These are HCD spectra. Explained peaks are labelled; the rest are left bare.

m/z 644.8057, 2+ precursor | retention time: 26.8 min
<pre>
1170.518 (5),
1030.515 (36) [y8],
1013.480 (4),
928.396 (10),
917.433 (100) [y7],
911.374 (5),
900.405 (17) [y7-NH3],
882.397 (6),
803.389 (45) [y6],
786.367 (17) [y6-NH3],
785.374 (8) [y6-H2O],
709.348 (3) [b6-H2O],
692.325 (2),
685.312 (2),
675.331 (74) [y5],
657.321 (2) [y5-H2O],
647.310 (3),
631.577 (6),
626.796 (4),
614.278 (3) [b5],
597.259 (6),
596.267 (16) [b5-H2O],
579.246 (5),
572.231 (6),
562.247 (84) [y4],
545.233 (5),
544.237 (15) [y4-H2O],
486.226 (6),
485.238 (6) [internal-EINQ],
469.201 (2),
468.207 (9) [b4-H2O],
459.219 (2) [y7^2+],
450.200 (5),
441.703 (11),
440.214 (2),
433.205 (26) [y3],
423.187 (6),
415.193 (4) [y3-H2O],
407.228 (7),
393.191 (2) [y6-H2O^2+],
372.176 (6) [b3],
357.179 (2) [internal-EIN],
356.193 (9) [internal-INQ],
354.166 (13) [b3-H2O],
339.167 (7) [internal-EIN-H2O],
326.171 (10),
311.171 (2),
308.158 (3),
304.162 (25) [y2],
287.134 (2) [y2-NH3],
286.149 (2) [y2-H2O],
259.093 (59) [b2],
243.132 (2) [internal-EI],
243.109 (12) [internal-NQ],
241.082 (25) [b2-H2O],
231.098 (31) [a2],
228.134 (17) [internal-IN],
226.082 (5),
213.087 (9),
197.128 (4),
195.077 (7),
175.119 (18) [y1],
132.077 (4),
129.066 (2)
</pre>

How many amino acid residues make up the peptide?
Peptide length = 10 residues.

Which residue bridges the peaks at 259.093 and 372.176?
For a gap of 113.083, the match is leucine or isoleucine (L/I), with residue mass 113.084.

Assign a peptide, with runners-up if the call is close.
EEINQIEEER, 99%

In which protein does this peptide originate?
SH2 domain-containing protein 4A (SH2D4A, Q9H788), residues 209 to 218.

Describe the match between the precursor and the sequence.
The error is +2.0 ppm, given a calculated m/z of 644.8044.

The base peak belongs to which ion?
Assignment for m/z 917.433: y7, i.e. the last 7 residues (NQIEEER), charge 1+.

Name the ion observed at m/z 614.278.
The peak at m/z 614.278 comes from b5, that is, the first 5 residues (EEINQ), charge 1+.